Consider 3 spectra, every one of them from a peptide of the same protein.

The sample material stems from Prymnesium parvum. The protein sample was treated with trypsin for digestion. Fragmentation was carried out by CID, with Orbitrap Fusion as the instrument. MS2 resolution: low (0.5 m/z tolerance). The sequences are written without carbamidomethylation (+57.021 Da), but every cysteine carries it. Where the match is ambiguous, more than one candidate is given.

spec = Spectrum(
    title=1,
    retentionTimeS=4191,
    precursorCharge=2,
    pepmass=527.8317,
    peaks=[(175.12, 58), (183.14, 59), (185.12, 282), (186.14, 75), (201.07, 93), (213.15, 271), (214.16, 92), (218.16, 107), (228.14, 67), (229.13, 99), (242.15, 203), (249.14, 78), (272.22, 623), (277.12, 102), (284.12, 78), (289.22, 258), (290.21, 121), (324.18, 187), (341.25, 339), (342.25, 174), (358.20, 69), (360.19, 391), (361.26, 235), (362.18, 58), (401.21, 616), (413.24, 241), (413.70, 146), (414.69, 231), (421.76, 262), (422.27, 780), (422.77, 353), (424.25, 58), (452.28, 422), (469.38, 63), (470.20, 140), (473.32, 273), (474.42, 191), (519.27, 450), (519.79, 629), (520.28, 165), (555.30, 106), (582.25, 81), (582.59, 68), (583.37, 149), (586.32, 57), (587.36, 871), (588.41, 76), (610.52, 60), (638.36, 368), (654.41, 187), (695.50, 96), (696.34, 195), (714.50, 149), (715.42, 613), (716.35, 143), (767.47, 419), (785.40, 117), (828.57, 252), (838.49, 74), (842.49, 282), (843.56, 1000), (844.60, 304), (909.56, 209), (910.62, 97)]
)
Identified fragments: 218.16 -> y2 +AK, 289.22 -> y3 +A, 360.19 -> y4 +A, 473.32 -> y5 +L, 586.32 -> y6 +L, 714.50 -> y7 +Q, 358.20 -> y7++, 842.49 -> y8 +Q, 421.76 -> y8++, 213.15 -> b2 +IV, 341.25 -> b3 +Q, 469.38 -> b4 +Q, 582.25 -> b5 +L, 695.50 -> b6 +L, 324.18 -> b3-NH3, 452.28 -> b4-NH3, 185.12 -> a2, 519.79 -> p-NH3++
Peptide: IVQQLLAAAK - very strong

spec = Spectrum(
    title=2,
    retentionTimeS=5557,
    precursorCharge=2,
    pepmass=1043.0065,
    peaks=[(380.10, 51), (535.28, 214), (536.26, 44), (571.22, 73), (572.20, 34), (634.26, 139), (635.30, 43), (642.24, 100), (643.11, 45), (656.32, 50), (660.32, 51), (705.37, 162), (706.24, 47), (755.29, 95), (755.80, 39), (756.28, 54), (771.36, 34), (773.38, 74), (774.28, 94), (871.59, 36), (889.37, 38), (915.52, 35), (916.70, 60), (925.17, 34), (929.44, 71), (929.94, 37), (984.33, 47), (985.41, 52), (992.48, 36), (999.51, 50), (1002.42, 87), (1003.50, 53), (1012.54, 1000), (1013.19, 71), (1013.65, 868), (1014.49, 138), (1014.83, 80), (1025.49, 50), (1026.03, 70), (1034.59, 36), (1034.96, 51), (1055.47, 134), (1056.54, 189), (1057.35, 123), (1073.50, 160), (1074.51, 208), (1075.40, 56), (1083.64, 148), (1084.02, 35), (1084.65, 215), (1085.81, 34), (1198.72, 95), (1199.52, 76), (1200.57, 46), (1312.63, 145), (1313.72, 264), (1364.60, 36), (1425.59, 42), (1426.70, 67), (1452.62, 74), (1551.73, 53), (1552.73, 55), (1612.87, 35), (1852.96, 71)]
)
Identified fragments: 535.28 -> y5, 634.26 -> y6 +V, 705.37 -> y7 +A, 915.52 -> y9 +PL, 1012.54 -> y10 +P, 1083.64 -> y11 +A, 1198.72 -> y12 +D, 1312.63 -> y13 +N, 660.32 -> b7, 773.38 -> b8 +L, 1002.42 -> b10 +ND, 1073.50 -> b11 +A, 571.22 -> b6-H2O, 642.24 -> b7-H2O, 755.29 -> b8-H2O, 984.33 -> b10-H2O, 985.41 -> b10-NH3, 1055.47 -> b11-H2O, 1056.54 -> b11-NH3, 536.26 -> y5 13C, 635.30 -> y6 13C, 643.11 -> b7-H2O 13C, 706.24 -> y7 13C, 1003.50 -> b10 13C, 1057.35 -> b11-NH3 13C, 1199.52 -> y12 13C
Peptide: EVGGMDALNDAPPLAVSDVSK - very strong

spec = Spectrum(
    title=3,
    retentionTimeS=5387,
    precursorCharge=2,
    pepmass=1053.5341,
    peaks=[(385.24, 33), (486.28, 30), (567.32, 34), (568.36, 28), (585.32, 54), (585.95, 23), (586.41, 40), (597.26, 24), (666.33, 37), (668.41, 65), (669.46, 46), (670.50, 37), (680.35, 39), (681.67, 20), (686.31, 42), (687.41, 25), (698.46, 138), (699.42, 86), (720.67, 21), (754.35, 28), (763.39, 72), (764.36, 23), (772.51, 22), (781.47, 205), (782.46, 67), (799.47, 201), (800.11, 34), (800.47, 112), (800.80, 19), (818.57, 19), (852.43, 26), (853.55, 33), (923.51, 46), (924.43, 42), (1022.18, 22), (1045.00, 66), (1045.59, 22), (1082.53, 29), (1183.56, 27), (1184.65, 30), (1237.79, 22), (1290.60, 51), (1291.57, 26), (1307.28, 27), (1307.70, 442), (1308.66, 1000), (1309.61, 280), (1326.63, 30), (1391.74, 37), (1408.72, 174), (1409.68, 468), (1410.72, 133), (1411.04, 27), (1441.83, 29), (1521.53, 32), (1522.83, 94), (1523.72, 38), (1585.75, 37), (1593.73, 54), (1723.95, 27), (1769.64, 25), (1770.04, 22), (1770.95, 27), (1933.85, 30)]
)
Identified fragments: 666.33 -> y6, 852.43 -> y8 +AD, 923.51 -> y9 +A, 1307.70 -> y13, 1408.72 -> y14 +T, 385.24 -> b4, 585.32 -> b6 +EA, 698.46 -> b7 +I, 799.47 -> b8 +T, 1082.53 -> b11 +PEG, 1183.56 -> b12 +T, 763.39 -> y7-H2O, 1290.60 -> y13-NH3, 1391.74 -> y14-NH3, 567.32 -> b6-H2O, 680.35 -> b7-H2O, 486.28 -> a5, 781.47 -> y7 or b8-H2O, 1291.57 -> y13-NH3 13C
Peptide: TAIVEAITPEGTAADGSALYR - very strong

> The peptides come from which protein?
E1 ubiquitin-activating enzyme (AB1Y20_007179, A0AB34IWQ4).

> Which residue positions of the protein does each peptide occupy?
TAIVEAITPEGTAADGSALYR (177-197), EVGGMDALNDAPPLAVSDVSK (218-238), IVQQLLAAAK (854-863).

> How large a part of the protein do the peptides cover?
5% (52 of 1103 residues).